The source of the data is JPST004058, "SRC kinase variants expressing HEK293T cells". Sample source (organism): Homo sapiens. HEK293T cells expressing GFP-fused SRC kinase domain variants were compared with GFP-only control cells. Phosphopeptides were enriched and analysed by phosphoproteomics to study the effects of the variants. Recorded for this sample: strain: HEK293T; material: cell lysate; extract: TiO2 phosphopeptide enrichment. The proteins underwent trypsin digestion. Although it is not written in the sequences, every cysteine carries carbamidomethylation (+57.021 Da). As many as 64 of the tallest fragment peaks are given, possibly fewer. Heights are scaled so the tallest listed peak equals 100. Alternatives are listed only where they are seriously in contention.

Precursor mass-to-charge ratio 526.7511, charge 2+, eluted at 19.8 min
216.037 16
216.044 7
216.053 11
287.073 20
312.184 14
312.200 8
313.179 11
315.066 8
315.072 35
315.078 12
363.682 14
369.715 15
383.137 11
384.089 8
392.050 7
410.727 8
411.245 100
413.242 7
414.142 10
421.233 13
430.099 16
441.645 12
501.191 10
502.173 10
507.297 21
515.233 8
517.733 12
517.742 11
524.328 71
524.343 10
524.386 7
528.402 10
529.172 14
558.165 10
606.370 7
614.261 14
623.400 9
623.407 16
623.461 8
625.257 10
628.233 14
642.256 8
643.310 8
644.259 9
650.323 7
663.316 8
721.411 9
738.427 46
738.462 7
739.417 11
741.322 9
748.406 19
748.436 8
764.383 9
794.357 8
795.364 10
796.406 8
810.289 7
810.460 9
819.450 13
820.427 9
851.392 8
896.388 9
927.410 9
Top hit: Y[+79.9663]ADVIVHR (prob. 0.99)
Modifications: phosphorylation on Y1
Chemical formula: C44H70N13O15P
Precursor error: +2.3 ppm
Protein match: Exosome complex exonuclease RRP44 (DIS3, Q9Y2L1)
Protein positions: 782-789
Measured neutral mass: 1051.488 Da
Marked peaks:
a1	216.044
y5^2	312.200
b2	315.072
y6^2	369.715
y3	411.245
b3	430.099
y4-NH3	507.297
p-H2O^2	517.742
y4	524.328
b4	529.172
y5-NH3	606.370
a5	614.261
y5	623.400
b5	642.256
y6-NH3	721.411
y6	738.427
b6	741.322